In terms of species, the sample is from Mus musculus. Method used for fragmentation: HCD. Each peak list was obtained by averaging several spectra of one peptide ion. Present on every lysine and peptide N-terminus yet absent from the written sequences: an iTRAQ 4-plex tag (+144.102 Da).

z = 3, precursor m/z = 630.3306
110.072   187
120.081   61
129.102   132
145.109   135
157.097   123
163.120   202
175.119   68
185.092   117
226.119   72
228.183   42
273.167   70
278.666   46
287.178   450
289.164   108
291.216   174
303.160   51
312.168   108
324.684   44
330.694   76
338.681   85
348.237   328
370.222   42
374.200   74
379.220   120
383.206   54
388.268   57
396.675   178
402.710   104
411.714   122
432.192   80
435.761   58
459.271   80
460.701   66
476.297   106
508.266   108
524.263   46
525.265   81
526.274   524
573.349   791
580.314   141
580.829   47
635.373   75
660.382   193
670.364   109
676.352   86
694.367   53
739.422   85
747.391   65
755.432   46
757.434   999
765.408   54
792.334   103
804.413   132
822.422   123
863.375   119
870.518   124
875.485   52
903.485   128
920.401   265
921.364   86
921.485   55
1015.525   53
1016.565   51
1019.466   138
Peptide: GAPSS(ph)PAAGVLPSPQGK
Match confidence: 70%
Alternative assignments: GAPS(ph)SPAAGVLPSPQGK [30%]
Too few site-determining ions to place the modification firmly.
Source protein: Nucleoporin NUP188 (Nup188, Q6ZQH8)
Protein positions: 1715-1731
Assigned peaks, taking the likeliest candidate: 129.102 int. GV-CO, 145.109 whole tag, 157.097 int. GV, 185.092 int. PS, 226.119 int. PQ, 273.167 b2, 278.666 y4-NH3(2+), 287.178 y4(2+), 291.216 y1, 330.694 y5(2+), 348.237 y2, 370.222 b3, 379.220 y6(2+), 435.761 y7(2+), 459.271 y3-NH3, 476.297 y3, 526.274 b5-H3PO4, 573.349 y4, 660.382 y5, 694.367 b7-H3PO4, 739.422 y6-H2O, 757.434 y6, 765.408 b8-H3PO4, 792.334 b7, 822.422 b9-H3PO4, 863.375 b8, 870.518 y7, 920.401 b9, 921.485 b10-H3PO4, 1019.466 b10